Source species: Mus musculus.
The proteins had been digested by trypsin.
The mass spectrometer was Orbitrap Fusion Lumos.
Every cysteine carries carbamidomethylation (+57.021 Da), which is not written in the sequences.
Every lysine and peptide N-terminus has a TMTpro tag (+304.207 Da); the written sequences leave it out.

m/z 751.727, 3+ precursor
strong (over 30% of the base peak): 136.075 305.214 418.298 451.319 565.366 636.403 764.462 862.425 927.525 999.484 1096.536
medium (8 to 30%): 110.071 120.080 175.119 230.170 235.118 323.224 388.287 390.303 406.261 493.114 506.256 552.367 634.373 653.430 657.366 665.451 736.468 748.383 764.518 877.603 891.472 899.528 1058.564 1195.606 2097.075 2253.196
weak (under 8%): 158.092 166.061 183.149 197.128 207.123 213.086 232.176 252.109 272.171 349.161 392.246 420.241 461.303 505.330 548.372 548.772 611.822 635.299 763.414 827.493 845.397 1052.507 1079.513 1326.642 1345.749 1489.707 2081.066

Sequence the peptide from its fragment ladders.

Charge 3+ and m/z 751.727 put the neutral mass of the precursor at 2252.159 Da.

y ions, from the C-terminus, starting at water plus a proton (19.018):
y1 175.119: +156.101 = R
y ion 506.256: +331.137 = a gap of unknown composition
y ion 635.299: +129.043 = E
y ion 748.383: +113.084 = L/I
y ion 862.425: +114.042 = N
y ion 999.484: +137.059 = H
y ion 1096.536: +97.052 = P
y ion 1195.606: +99.070 = V
y ion 1326.642: +131.036 = M
y ion 1489.707: +163.065 = Y
Step from the final y ion to the whole peptide (MH+): 763.46 = a gap of unknown composition

b ladder, starting at 1.007 for a proton, read from the N-terminus:
b1 418.298: +417.291 = L/I with the terminal +304.21
b2 565.366: +147.068 = F
b3 636.403: +71.037 = A
b4 764.462: +128.059 = Q
b5 927.525: +163.063 = Y
b6 1058.564: +131.039 = M

Sequence with mass gaps: LFAQYMVPHNLE(331.137 Da)R. Read L as L or I.

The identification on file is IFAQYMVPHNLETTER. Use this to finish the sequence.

331.137 Da is TTE, whose residues add up to 331.138.
Total: 2252.158 Da calculated, 2252.159 Da from the precursor.

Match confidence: confident, 99%
Interpreted peaks:
  110.07 Imm-H
  120.08 Imm-F
  136.08 Imm-Y
  158.09 y1-NH3
  175.12 y1
  197.13 internal VP
  207.12 internal PH-CO
  235.12 internal PH
  252.11 internal HN
  305.21 intact tag
  349.16 internal PHN
  390.30 a1
  418.30 b1
  506.26 y4
  548.77 y9++
  565.37 b2
  635.30 y5
  636.40 b3
  736.47 a4
  748.38 y6
  764.46 b4
  845.40 y7-NH3
  862.43 y7
  899.53 a5
  927.53 b5
  999.48 y8
  1058.56 b6
  1079.51 y9-NH3
  1096.54 y9
  1195.61 y10
  1326.64 y11
  1489.71 y12